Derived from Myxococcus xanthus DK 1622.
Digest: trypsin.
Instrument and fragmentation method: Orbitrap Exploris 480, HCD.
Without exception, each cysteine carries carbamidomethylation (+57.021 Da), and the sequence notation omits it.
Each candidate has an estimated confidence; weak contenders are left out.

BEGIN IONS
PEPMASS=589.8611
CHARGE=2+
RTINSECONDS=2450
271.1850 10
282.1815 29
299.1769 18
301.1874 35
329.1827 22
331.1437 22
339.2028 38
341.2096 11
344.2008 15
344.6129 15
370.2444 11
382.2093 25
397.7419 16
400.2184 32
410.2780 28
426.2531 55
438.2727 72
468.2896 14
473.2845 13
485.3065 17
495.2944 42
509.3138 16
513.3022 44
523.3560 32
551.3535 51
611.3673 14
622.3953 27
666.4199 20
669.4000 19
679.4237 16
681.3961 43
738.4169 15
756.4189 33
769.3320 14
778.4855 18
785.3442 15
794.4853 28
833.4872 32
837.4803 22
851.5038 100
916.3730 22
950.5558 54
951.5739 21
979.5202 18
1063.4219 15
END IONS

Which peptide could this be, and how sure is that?
TAGVALPAIGVLP, probability 0.99

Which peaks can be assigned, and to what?
282.1815  int(ALP)
301.1874  a4
329.1827  b4
339.2028  int(PAIG)
382.2093  b5-H2O
400.2184  b5
438.2727  int(PAIGV)
485.3065  a6
495.2944  b6-H2O
513.3022  b6
551.3535  int(PAIGVL)
666.4199  y7
681.3961  b8
794.4853  b9
833.4872  b10-H2O
851.5038  b10
950.5558  b11

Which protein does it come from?
DAGKc domain-containing protein (MXAN_7193, Q1CWB7), residues 82 to 94.

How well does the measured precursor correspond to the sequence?
That is an error of +0.5 ppm, since the calculated m/z is 589.8608.